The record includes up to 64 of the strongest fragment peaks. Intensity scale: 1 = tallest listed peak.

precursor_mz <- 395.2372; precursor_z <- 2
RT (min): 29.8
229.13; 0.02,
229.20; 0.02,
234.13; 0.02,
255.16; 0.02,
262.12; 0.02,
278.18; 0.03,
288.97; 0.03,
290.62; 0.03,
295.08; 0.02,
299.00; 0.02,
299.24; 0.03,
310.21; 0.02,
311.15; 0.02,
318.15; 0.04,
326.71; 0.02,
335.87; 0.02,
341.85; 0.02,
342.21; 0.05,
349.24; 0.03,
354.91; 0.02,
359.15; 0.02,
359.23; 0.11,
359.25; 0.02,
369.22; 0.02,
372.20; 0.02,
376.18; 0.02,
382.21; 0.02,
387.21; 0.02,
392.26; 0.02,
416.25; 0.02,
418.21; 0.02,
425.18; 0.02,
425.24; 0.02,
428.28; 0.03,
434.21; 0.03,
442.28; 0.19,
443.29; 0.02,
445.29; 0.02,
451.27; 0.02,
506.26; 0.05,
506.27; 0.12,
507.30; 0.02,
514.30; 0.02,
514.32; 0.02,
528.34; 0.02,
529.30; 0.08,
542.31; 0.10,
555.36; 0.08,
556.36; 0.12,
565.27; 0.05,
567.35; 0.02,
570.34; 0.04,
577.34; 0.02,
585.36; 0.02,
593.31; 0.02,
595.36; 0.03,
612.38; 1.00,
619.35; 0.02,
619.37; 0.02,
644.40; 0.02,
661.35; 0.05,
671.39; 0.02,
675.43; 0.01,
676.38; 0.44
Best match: IGLM[+15.9949]LAR [probable, 95%]
Error: +2.5 ppm
Cleavages seen: 4 of 6
From protein: Phosphomannomutase/phosphoglucomutase (CCNA_02347, A0A0H3CAF5)
Location: 280-286
Precursor neutral mass: 788.460 Da
Annotated peaks: [(359.23, "y3"), (506.27, "y4"), (619.35, "y5"), (676.38, "y6"), (229.13, "y2-NH3"), (342.21, "y3-NH3"), (442.28, "y4-CH4SO"), (555.36, "y5-CH4SO"), (612.38, "y6-CH4SO"), (318.15, "internal GLM[+15.9949]")]

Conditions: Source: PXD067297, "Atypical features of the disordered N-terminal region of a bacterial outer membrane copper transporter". organism=Caulobacter vibrioides NA1000. Protease: trypsin. Which instrument? timsTOF Pro.